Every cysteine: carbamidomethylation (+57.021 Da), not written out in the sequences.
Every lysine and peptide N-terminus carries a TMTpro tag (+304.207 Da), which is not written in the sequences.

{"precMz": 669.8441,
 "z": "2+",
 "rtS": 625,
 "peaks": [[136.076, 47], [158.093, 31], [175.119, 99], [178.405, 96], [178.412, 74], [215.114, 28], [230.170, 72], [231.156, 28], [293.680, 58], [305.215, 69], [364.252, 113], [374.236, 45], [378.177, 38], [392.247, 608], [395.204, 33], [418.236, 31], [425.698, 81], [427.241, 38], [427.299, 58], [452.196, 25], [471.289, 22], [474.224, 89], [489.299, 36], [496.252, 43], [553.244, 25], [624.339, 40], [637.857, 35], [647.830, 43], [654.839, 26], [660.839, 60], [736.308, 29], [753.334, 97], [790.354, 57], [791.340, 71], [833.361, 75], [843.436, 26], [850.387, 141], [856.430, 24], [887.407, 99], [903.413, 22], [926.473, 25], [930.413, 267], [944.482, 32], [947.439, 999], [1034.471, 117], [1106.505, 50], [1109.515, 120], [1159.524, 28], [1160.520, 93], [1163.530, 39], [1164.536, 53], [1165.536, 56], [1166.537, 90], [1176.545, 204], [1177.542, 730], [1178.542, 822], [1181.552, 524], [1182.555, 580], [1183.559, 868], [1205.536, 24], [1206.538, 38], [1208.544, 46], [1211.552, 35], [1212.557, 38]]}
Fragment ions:
- y1 +R, 175.119
- y3 +YG, 395.204
- y4 +T, 496.252
- y6 +PC, 753.334
- y7 +P, 850.387
- y7^2, 425.698
- y8 +P, 947.439
- y8^2, 474.224
- b1 +S, 392.247
- b2 +P, 489.299
- b5 +PPC, 843.436
- b6 +T, 944.482
- y1-NH3, 158.093
- y2-NH3, 215.114
- y3-NH3, 378.177
- y6-NH3, 736.308
- y7-NH3, 833.361
- y8-NH3, 930.413
- b2-H2O, 471.289
- b6-H2O, 926.473
- a1, 364.252
- precursor-H2O^2, 660.839
- int(PPPC), 452.196
- int(PPPCT), 553.244
- immonium Y, 136.076
- tag ion, 305.215
Proposed peptides:
1. SPPPCTYGR	99%
Calculated monoisotopic mass: 1337.6723 Da
Precursor error: +1.0 ppm
Intensity explained: 36%
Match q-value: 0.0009
From protein: Latent-transforming growth factor beta-binding protein 4 (LTBP4, Q8N2S1)
Taxon: Homo sapiens
Observed mass: 1337.674 Da

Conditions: Organism: Homo sapiens. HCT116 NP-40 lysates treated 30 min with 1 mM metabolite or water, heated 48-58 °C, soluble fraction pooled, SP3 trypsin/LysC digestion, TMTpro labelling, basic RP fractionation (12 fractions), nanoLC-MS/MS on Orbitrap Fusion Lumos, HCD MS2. Digestion protease: trypsin. Instrument and fragmentation method: Orbitrap Fusion Lumos, HCD.